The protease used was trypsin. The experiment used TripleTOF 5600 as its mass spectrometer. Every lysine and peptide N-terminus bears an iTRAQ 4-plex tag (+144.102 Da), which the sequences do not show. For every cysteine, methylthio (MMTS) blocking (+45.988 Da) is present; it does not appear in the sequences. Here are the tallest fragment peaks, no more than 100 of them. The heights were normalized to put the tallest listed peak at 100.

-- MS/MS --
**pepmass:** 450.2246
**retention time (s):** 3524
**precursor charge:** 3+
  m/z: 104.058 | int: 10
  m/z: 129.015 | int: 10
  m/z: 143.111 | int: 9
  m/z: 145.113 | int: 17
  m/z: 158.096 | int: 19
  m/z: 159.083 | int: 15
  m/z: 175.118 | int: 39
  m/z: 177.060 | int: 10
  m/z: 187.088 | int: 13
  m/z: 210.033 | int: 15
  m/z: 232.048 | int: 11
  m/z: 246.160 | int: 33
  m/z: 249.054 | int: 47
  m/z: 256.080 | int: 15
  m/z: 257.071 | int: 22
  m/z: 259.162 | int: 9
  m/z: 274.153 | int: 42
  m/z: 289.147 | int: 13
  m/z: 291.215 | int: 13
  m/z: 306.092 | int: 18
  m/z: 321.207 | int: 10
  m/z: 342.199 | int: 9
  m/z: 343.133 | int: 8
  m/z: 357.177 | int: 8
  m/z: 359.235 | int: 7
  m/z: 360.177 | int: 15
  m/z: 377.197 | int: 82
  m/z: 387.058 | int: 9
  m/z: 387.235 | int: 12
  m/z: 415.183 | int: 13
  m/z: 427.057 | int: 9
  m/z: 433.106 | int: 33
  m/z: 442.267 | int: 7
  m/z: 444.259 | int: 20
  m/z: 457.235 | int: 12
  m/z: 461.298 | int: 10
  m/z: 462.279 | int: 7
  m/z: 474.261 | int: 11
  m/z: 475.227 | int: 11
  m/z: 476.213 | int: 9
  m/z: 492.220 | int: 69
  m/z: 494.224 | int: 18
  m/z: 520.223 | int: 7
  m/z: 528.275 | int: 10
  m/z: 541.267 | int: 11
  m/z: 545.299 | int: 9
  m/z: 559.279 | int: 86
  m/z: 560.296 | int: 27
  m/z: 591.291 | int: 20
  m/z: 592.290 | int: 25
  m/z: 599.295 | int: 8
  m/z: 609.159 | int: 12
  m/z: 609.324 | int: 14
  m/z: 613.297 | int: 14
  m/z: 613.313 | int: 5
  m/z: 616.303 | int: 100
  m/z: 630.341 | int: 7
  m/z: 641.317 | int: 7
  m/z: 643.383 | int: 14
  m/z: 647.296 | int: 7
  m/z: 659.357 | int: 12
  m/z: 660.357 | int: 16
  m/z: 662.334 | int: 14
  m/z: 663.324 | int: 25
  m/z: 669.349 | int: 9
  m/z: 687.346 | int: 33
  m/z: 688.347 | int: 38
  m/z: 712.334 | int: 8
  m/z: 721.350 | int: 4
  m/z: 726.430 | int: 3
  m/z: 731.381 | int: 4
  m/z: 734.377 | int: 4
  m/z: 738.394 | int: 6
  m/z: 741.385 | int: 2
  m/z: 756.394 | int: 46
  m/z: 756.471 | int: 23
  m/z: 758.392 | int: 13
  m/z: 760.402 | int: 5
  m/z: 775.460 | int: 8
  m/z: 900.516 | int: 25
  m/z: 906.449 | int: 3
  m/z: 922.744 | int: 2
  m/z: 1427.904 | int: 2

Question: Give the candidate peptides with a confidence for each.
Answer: ELGDGAAVDAMR (high)

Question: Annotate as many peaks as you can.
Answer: [(175.118, "y1"), (246.160, "a1"), (274.153, "b1"), (357.177, "internal AAVD"), (359.235, "a2"), (360.177, "y3-NH3"), (377.197, "y3"), (387.235, "b2"), (444.259, "b3"), (492.220, "y4"), (541.267, "b4-H2O"), (559.279, "b4"), (591.291, "y5"), (616.303, "b5"), (662.334, "y6"), (687.346, "b6"), (758.392, "b7")]

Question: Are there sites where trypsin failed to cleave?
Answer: None were missed.

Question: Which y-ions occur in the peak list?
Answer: y1, y3, y4, y5 and y6.

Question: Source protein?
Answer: Fructose-1,6-bisphosphatase (glpX, A0A2W1K1G0), residues 32 to 43.

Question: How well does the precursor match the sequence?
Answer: Referenced to the computed m/z of 450.2264, the error is -4.1 ppm.